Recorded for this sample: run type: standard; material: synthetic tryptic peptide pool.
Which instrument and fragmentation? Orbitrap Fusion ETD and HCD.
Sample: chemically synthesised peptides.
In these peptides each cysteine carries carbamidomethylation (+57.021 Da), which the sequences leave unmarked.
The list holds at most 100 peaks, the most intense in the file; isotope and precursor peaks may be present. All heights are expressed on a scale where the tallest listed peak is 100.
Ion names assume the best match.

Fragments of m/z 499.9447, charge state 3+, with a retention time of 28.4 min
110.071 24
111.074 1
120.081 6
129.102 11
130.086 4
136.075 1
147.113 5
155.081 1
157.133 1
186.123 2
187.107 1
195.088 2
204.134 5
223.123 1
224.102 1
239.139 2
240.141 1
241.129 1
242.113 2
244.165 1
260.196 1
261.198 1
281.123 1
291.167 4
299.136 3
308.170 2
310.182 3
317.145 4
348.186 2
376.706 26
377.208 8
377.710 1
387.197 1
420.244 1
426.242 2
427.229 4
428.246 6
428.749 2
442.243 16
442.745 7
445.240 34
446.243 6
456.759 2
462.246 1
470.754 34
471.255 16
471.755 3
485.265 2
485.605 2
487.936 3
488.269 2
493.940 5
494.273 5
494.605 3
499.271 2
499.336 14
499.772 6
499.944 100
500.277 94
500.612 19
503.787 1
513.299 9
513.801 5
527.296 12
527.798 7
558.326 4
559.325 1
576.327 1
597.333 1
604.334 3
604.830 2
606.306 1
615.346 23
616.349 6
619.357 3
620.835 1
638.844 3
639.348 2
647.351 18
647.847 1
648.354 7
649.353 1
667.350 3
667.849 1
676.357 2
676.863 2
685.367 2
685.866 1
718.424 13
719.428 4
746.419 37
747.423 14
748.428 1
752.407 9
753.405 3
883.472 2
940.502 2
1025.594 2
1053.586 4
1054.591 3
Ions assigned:
110.07: imm. H
111.07: imm. H 13C
120.08: imm. F
129.10: y1-H2O
130.09: y1-NH3
147.11: y1
155.08: PG internal
186.12: y2-H2O
187.11: y2-NH3
195.09: HG internal
204.13: y2
223.12: y5^2+
224.10: PGS-H2O internal
241.13: b2-NH3
242.11: PGS internal
291.17: y3
299.14: PGSG internal
308.17: HGL internal
348.19: y4
376.71: y8^2+
377.21: y8^2+ 13C
377.71: y8^2+ 13C2
387.20: b3
426.24: y9^2+
427.23: y5-H2O
442.24: b7^2+
442.75: b7^2+ 13C
445.24: y5
446.24: y5 13C
462.25: b8-NH3^2+
470.75: b8^2+
471.26: b8^2+ 13C
471.76: b8^2+ 13C2
493.94: precursor-H2O^3+
494.27: precursor-NH3^3+
494.61: precursor-NH3^3+ 13C
499.94: precursor^3+
500.28: precursor^3+ 13C
500.61: precursor^3+ 13C2
527.30: b9^2+
527.80: b9^2+ 13C
558.33: y6
559.33: y6 13C
597.33: y7-H2O
604.33: b11^2+
604.83: b11^2+ 13C
615.35: y7
616.35: y7 13C
619.36: a5
620.84: y12^2+
638.84: b12-H2O^2+
639.35: b12-H2O^2+ 13C
647.35: b5
648.35: b5 13C
649.35: b5 13C2
667.35: b13-H2O^2+
667.85: b13-H2O^2+ 13C
676.36: b13^2+
676.86: b13^2+ 13C
718.42: a6
719.43: a6 13C
746.42: b6
747.42: b6 13C
748.43: b6 13C2
752.41: y8
753.41: y8 13C
883.47: b7
940.50: b8
1025.59: a9
1053.59: b9
1054.59: b9 13C
Suggested sequence: TRELFVHGLPGSGK
Probability: 99%
Molecular formula: C67H108N20O19; Calculated monoisotopic mass: 1496.8100 Da; Precursor mass error: +1.5 ppm; Share of listed intensity explained: 89%; Backbone bonds with an ion: 11 of 13; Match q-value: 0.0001; Neutral mass: 1496.812 Da; Order taken from the database: T1-R2, L4-F5